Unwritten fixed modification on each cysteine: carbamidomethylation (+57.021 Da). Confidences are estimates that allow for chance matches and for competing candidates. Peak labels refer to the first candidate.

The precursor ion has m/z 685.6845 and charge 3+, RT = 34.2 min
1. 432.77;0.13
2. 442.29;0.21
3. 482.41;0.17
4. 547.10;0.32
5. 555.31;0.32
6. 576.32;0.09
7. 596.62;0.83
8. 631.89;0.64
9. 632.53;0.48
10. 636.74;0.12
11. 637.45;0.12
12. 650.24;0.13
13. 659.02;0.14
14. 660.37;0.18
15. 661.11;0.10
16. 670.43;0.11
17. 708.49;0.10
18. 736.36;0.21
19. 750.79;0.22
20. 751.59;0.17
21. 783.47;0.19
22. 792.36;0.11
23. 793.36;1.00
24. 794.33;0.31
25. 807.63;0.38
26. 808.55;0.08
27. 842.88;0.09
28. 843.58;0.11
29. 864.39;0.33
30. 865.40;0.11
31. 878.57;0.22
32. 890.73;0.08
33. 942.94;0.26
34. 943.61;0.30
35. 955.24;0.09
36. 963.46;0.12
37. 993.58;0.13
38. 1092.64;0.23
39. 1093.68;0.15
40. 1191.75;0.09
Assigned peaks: y(5) at 576.32, y(6) at 736.36, y(7) at 793.36, y(8) at 864.39, y(8)^2 at 432.77, y(9) at 963.46, y(9)^2 at 482.41, y(12)^2 at 636.74, y(14)^2 at 750.79, y(15)^2 at 807.63, y(16)^2 at 842.88, y(17)^2 at 878.57, y(18)^2 at 942.94, b(5) at 442.29, b(6) at 555.31, b(7) at 670.43, b(8) at 783.47, b(10) at 993.58, b(11) at 1092.64, b(11)^2 at 547.10, b(12) at 1191.75, b(12)^2 at 596.62, b(13)^2 at 631.89, b(14)^2 at 660.37, b(18)^2 at 890.73, b(19)^2 at 955.24, y(7) 13C at 794.33, y(8) 13C at 865.40, b(11) 13C at 1093.68
Rank 1: AVEAAIDLPLVVAGCNN[Deamidated]AEK
Match confidence: uncertain, 50%
Other contenders: AVEAAIDLPLVVAGCN[Deamidated]NAEK (uncertain, 45%)
The fragments leave the site open.
Organism: Eubacterium limosum
Observed mass: 2054.032 Da

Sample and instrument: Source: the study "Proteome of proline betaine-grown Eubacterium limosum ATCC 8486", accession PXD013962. Species: Eubacterium limosum. Sample details: strain: ATCC 8486; material: cells; medium: defined medium with 50 mM proline betaine; treatment: growth substrate proline betaine. Digested with trypsin. The measurements were made on Orbitrap Fusion. Fragment masses are of low resolution, good to about 0.5 m/z.